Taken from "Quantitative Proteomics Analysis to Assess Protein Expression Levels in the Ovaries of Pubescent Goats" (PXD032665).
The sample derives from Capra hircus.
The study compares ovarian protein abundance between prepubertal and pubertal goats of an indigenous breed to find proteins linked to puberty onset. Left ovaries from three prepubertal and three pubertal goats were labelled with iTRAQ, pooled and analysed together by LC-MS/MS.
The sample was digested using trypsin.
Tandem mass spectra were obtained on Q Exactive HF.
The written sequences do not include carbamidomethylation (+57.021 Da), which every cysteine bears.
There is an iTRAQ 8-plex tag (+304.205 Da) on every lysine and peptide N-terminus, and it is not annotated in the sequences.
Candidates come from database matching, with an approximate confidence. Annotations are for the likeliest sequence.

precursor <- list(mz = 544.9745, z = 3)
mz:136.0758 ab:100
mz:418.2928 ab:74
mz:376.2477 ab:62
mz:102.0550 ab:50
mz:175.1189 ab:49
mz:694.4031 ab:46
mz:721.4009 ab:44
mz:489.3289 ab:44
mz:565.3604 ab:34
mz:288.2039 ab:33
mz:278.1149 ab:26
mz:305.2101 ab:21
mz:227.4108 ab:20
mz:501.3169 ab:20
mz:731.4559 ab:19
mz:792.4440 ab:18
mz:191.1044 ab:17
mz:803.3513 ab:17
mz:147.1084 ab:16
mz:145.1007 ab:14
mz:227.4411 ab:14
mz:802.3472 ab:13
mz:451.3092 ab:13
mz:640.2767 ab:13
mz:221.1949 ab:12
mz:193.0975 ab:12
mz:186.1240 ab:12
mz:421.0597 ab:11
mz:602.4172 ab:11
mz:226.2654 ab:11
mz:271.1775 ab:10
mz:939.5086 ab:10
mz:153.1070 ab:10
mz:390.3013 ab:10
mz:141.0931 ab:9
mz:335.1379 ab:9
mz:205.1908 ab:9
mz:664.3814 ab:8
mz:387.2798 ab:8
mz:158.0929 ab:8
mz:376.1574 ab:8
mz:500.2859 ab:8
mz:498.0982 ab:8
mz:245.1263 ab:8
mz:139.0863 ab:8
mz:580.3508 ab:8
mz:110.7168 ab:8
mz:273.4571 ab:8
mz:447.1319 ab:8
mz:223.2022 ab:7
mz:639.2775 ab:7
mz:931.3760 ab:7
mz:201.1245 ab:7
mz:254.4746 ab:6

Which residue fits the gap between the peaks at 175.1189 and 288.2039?
Taking the difference yields 113.0850, in agreement with leucine or isoleucine (L/I), residue mass 113.0841.

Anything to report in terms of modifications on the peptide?
The answer is no.

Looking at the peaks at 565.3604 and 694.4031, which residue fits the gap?
Observed 129.0427, residue mass 129.0426, matched to glutamate (E).

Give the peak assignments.
175.1189 -> y1 +R, 288.2039 -> y2 +L, 501.3169 -> y4 +NV, 664.3814 -> y5 +Y, 721.4009 -> y6 +G, 792.4440 -> y7 +A, 939.5086 -> y8 +F, 418.2928 -> b1 +L, 565.3604 -> b2 +F, 694.4031 -> b3 +E, 158.0929 -> y1-NH3, 271.1775 -> y2-NH3, 390.3013 -> a1, 278.1149 -> YN internal, 335.1379 -> GYN internal, 102.0550 -> immonium E, 136.0758 -> immonium Y

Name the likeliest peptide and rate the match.
* LFEFAGYNVLR, 99%

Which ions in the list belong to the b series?
b1, b2 and b3.

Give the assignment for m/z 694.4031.
At m/z 694.4031: b3, corresponding to the first 3 residues (LFE), charge 1+.